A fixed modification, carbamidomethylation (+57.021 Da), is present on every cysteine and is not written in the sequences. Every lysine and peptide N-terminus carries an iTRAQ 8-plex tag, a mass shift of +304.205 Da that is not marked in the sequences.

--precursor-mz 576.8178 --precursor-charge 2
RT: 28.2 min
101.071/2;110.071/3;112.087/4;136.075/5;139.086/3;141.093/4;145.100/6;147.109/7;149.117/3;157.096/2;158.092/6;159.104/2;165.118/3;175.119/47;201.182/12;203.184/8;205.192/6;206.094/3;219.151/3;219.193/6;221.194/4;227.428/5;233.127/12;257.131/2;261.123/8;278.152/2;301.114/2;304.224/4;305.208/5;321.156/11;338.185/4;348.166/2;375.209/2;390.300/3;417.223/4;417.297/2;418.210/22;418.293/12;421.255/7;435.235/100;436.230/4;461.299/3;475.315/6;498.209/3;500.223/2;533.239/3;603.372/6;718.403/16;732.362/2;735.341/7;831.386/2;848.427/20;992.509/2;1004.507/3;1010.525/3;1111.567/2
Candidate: LGQDPYR
Estimated confidence: 0.99
Elemental formula: C44[13C]7H81N14[15N]O15; Calculated monoisotopic mass: 1151.6242 Da; Precursor error: -2.7 ppm; Bond coverage: 6 of 6; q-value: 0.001; Precursor neutral mass: 1151.621 Da; Residues the ladder does not order: none
Ion assignments:
101.07 → Q immonium
112.09 → R-17 immonium
136.08 → Y immonium
158.09 → y_1-17
175.12 → y_1
233.13 → internal PY-28
261.12 → internal PY
301.11 → internal GQD
321.16 → y_2-17
338.19 → y_2
390.30 → a_1
417.22 → y_3-18
418.21 → y_3-17
418.29 → b_1
435.24 → y_3
475.32 → b_2
533.24 → y_4-17
603.37 → b_3
718.40 → b_4
735.34 → y_6

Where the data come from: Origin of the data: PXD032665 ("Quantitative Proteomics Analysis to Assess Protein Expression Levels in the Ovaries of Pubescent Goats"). Sample organism: Capra hircus. Sample conditions: strain: Anhui white goat; material: ovary; itraq mix: prepubertal and pubertal ovaries. The digesting enzyme was trypsin. Data were collected on Q Exactive HF.